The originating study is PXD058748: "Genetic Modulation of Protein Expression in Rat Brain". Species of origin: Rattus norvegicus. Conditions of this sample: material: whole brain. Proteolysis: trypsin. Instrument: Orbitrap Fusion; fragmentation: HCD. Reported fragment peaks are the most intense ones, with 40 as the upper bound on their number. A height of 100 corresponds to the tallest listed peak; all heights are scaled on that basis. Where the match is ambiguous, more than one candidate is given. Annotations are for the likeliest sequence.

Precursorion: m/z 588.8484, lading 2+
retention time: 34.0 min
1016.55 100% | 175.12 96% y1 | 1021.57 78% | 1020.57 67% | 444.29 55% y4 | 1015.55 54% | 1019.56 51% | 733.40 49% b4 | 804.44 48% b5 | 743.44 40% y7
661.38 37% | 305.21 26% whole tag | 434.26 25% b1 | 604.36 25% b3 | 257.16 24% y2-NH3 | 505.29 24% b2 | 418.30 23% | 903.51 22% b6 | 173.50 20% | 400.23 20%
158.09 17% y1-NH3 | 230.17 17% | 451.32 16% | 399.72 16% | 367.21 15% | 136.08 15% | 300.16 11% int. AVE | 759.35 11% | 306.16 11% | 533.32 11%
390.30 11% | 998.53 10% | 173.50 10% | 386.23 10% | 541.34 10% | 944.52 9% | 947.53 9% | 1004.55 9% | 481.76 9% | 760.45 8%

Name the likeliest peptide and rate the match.
[+304.2071]-EAVEAVVR [99%]

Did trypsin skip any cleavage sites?
None present.